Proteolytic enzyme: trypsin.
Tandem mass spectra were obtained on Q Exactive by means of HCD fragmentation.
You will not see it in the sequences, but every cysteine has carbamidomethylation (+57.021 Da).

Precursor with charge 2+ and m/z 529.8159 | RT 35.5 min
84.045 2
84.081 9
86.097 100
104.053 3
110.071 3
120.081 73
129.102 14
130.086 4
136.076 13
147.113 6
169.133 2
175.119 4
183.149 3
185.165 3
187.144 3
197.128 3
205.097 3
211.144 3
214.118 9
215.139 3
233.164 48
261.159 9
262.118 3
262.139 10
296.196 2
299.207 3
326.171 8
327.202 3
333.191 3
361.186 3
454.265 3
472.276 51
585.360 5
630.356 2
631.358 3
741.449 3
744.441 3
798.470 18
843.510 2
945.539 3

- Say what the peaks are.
  147.11 y1 +K | 262.14 y2 +D | 472.28 y4 +PL | 585.36 y5 +I | 741.45 y7 +GV | 798.47 y8 +G | 945.54 y9 +F | 261.16 b2 +LF | 129.10 y1-H2O | 130.09 y1-NH3 | 454.27 y4-H2O | 233.16 a2 | 183.15 int. IP-CO | 205.10 int. FG | 211.14 int. IP | 214.12 int. GGV | 262.12 int. FGG | 326.17 int. PLD | 327.20 int. GGVI | 361.19 int. FGGV | 84.08 Imm-K-NH3 | 86.10 Imm-L/I | 120.08 Imm-F

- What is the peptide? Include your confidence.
  LFGGVIPLDK
Reliability: almost certain, 99%